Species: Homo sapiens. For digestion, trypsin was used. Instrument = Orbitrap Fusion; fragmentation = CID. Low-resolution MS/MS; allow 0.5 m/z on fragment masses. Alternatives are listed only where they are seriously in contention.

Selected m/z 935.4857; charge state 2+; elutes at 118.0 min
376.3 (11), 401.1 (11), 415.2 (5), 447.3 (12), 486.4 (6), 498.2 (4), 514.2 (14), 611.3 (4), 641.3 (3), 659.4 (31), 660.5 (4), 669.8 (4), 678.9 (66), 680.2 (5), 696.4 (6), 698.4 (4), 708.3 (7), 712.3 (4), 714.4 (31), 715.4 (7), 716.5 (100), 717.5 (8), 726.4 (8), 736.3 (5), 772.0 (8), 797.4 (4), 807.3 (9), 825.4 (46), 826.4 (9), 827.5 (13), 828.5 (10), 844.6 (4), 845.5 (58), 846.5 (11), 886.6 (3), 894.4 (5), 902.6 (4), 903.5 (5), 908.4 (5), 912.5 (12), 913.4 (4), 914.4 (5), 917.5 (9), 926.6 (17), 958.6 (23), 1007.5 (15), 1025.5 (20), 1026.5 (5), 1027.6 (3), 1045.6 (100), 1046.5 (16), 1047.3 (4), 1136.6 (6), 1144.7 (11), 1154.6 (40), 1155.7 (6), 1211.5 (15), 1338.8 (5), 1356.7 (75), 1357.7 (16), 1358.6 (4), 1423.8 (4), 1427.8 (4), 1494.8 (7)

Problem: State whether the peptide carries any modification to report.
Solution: Yes; a TMT 6/10/11-plex tag on K16.

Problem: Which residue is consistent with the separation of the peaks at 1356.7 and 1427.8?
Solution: A difference of 71.1 is observed; it matches alanine (A), residue mass 71.0.

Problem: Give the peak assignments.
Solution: y1 376.3; y2 447.3; y4 659.4; y5 716.5; y6 845.5; y7 958.6; y8 1045.6; y9 1144.7; y11 1356.7; y11 2+ 678.9; y12 1427.8; y12 2+ 714.4; y13 2+ 772.0; b5 514.2; b6 611.3; b7 726.4; b8 825.4; b9 912.5; b10 1025.5; b11 1154.6; b12 1211.5; b14 1423.8; b15 1494.8; y4-H2O 641.3; y6-H2O 827.5; y11-H2O 1338.8; b7-H2O 708.3; b8-H2O 807.3; b9-H2O 894.4; b10-H2O 1007.5; b11-H2O 1136.6; a4 415.2; a8 797.4; prec-H2O 2+ 926.6; y4 iso1 660.5; y5 iso1 717.5; b8 iso1 826.4; y6 iso1 846.5; b9 iso1 913.4; b10 iso1 1026.5; y8 iso1 1046.5; b11 iso1 1155.7; y11 iso1 1357.7

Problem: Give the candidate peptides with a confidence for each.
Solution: VDIDAPDVSIEGPDAK(+229.16), probability 99%

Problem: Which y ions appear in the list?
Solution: y1, y2, y4, y5, y6, y7, y8, y9, y11, y12 and y13.

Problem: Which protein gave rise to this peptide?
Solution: Neuroblast differentiation-associated protein AHNAK (AHNAK, Q09666), residues 4352 to 4367.

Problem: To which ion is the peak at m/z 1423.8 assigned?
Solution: The m/z 1423.8 peak is b14, meaning the first 14 residues (VDIDAPDVSIEGPD), charge 1+.

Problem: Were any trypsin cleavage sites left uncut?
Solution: No missed sites.